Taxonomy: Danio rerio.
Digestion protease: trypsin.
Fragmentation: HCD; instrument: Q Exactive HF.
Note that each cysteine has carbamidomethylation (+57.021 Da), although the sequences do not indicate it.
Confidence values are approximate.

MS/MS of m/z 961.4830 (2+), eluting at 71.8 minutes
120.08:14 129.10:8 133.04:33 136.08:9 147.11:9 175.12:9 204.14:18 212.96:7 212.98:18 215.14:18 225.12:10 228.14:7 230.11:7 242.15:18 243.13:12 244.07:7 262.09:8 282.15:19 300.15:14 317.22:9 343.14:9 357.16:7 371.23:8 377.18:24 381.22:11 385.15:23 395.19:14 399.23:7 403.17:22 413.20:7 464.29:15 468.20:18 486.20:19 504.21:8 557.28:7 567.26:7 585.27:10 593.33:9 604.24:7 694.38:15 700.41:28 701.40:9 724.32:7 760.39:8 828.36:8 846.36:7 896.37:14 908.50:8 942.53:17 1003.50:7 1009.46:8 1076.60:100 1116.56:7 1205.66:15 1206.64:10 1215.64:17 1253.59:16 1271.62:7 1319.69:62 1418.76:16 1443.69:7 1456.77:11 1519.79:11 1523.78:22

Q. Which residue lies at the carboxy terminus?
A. Lysine, written K.

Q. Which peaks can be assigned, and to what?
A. 147.11 -> y1 | 204.14 -> y2 | 317.22 -> y3 | 464.29 -> y4 | 593.33 -> y5 | 694.38 -> y6 | 908.50 -> y8 | 1076.60 -> y10 | 1205.66 -> y11 | 1319.69 -> y12 | 1418.76 -> y13 | 243.13 -> b2 | 403.17 -> b3 | 504.21 -> b4 | 129.10 -> y1-H2O | 225.12 -> b2-H2O | 385.15 -> b3-H2O | 486.20 -> b4-H2O | 585.27 -> b5-H2O | 828.36 -> b7-H2O | 215.14 -> a2 | 262.09 -> CT internal | 120.08 -> imm. F | 133.04 -> imm. C(cam)

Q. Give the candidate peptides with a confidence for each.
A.
- ELCTVNEPATLTEFLGK [0.99]

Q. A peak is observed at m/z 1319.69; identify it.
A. The peak at m/z 1319.69 belongs to y12, i.e. the last 12 residues (NEPATLTEFLGK), charge 1+.

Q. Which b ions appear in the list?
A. b2, b3 and b4.